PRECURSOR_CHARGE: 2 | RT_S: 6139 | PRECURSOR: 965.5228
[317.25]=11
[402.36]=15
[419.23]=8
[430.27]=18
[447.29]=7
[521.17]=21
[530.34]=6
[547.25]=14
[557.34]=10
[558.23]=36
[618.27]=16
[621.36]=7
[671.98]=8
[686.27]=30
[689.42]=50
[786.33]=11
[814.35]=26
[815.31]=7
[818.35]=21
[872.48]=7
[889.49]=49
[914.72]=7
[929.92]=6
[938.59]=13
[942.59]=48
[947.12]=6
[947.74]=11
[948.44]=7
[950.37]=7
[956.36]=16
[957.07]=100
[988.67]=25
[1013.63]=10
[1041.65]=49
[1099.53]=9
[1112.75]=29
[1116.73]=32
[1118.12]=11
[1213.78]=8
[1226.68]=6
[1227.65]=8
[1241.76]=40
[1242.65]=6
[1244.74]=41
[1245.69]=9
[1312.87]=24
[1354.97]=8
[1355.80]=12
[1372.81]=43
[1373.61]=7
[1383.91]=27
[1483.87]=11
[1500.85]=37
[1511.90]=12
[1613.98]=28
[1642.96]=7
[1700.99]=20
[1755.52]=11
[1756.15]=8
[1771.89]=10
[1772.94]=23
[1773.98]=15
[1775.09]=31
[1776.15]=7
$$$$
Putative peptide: [TMT6plex]-SIQQQQVAEAAQMLR
Confidence: near certain
Molecular formula: C78[13C]4H141N24[15N]O26S; Bond coverage: 14 of 14; Protein's organism: Paratrimastix pyriformis; Precursor neutral mass: 1929.031 Da; Order not fixed by the main ion series: none
Identified fragments:
317.25	b1
402.36	a2
419.23	y3
430.27	b2
547.25	y4
558.23	b3
618.27	y5
686.27	b4
689.42	y6
814.35	b5
815.31	b5 M+1
818.35	y7
872.48	y8-NH3
889.49	y8
914.72	a6
942.59	b6
956.36	precursor-H2O 2+
988.67	y9
1013.63	a7
1041.65	b7
1099.53	y10-NH3
1112.75	b8
1116.73	y10
1213.78	a9
1226.68	y11-H2O
1227.65	y11-NH3
1241.76	b9
1242.65	b9 M+1
1244.74	y11
1245.69	y11 M+1
1312.87	b10
1355.80	y12-NH3 or a11
1372.81	y12
1373.61	y12 M+1
1383.91	b11
1483.87	y13-NH3 or a12
1500.85	y13
1511.90	b12
1613.98	y14
1642.96	b13
1756.15	b14

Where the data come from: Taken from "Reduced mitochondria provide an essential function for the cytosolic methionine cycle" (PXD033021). Origin (species): Paratrimastix pyriformis. Sample conditions: material: cells; tmt channels: differential centrifugation subcellular fractions (LOPIT). Protease for the digest: trypsin. Precursors were fragmented using CID; instrument: Orbitrap Fusion. Fragment masses are of low resolution, good to about 0.5 m/z.